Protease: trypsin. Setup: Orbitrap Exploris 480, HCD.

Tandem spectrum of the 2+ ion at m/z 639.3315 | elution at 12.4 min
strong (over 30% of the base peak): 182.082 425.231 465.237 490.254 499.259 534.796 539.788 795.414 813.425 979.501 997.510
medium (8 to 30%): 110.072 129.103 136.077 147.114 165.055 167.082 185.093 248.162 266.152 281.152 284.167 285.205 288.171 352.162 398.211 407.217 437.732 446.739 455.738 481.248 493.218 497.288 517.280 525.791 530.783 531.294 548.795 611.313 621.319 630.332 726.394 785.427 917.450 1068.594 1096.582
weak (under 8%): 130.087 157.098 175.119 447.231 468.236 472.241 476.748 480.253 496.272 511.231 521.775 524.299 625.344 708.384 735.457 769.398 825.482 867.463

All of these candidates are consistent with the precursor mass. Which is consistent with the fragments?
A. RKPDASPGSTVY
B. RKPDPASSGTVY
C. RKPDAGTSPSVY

Option C. Matched b and y ions by option: 8 for A, 8 for B and 14 for C.

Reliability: very high
Peak assignments:
* 182.082 = y1
* 281.152 = y2
* 465.237 = y4
* 285.205 = b2
* 497.288 = b4
* 625.344 = b6
* 726.394 = b7
* 813.425 = b8
* 407.217 = b8 2+
* 455.738 = b9 2+
* 997.510 = b10
* 499.259 = b10 2+
* 1096.582 = b11
* 548.795 = b11 2+
* 447.231 = y4-H2O
* 708.384 = b7-H2O
* 795.414 = b8-H2O
* 398.211 = b8-H2O 2+
* 446.739 = b9-H2O 2+
* 979.501 = b10-H2O
* 490.254 = b10-H2O 2+
* 539.788 = b11-H2O 2+
* 785.427 = a8
* 1068.594 = a11
* 630.332 = parent-H2O 2+
* 157.098 = int. SP-CO
* 167.082 = int. SP-H2O
* 185.093 = int. SP
* 136.077 = imm. Y